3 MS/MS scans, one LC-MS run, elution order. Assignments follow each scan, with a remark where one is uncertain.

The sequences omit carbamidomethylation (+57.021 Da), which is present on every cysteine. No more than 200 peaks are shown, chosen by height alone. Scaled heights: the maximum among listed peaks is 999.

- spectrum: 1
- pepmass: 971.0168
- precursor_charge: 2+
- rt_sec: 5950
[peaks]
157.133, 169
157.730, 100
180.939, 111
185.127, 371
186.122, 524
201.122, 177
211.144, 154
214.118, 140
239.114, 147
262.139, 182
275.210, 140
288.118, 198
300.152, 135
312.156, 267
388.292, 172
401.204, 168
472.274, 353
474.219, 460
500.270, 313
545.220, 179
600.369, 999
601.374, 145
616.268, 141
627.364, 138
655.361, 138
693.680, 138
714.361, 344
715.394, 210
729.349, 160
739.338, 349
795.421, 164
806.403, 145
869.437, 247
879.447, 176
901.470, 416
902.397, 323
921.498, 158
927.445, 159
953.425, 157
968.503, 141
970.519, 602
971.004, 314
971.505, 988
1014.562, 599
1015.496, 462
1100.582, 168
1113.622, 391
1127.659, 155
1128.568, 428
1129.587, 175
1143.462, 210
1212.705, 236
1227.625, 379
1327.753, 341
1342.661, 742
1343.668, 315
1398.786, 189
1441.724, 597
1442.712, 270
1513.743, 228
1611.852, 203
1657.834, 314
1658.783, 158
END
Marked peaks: 388.292 is y3+, 600.369 is y5+, 715.394 is y6+, 901.470 is y7+, 1014.562 is y8+, 1113.622 is y9+, 1212.705 is y10+, 1398.786 is y12+, 1657.834 is y15+, 185.127 is b2+, 729.349 is b8+, 655.361 is y11-H2O++, 157.133 is a2+, 601.374 is y5+ isotope
Best hit: IAVGSDADVVIWDPDKLK (prob. 0.99)
Likely co-fragmented peptide: VTEGLVDVILYHQPDDK, 2+, precursor 971.00. Ions: 201.122 is b2+, 262.139 is y2+, 474.219 is y4+, 500.270 is b5+, 714.361 is b7+, 739.338 is y6+, 902.397 is y7+, 1128.568 is y9+, 1227.625 is y10+, 1342.661 is y11+, 1441.724 is y12+

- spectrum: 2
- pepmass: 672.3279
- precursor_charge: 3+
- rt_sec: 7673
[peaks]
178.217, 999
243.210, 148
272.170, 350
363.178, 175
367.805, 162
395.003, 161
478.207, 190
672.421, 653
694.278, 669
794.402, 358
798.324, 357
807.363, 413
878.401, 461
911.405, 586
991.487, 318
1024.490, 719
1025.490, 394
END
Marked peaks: 363.178 is y3+, 478.207 is y4+, 694.278 is y6+, 807.363 is y7+, 878.401 is y8+, 991.487 is y9+, 798.324 is b7+, 911.405 is b8+, 1024.490 is b9+, 1025.490 is b9+ isotope
Best hit: VAHMM(ox)PDILLALTDDMGR (prob. 0.45); else VAHM(ox)MPDILLALTDDMGR (prob. 0.45)
Positional isomers that this scan does not fully resolve.

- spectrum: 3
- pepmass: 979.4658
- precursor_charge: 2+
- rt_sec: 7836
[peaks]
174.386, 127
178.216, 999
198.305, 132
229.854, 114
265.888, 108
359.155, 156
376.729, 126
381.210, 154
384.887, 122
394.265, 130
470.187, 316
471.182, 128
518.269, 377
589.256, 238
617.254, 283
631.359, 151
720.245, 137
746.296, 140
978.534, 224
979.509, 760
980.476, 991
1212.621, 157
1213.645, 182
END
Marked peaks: 381.210 is y3+, 518.269 is y4+, 631.359 is y5+, 1212.621 is y10+, 470.187 is b4+, 617.254 is b5+, 746.296 is b6+, 589.256 is a5+, 359.155 is internal TEQ
Best hit: (pyro)-QTEQFEYAAYIIHAYK (prob. 0.90)

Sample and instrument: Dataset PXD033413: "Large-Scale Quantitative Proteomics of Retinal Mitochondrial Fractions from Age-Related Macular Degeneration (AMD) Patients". Source organism: Homo sapiens. Sample details: material: retinal pigment epithelium, organelle-enriched fraction; clinical group: early AMD (Minnesota Grading System stage 2). Enzyme: trypsin. What were the spectra measured on? Orbitrap Fusion Lumos.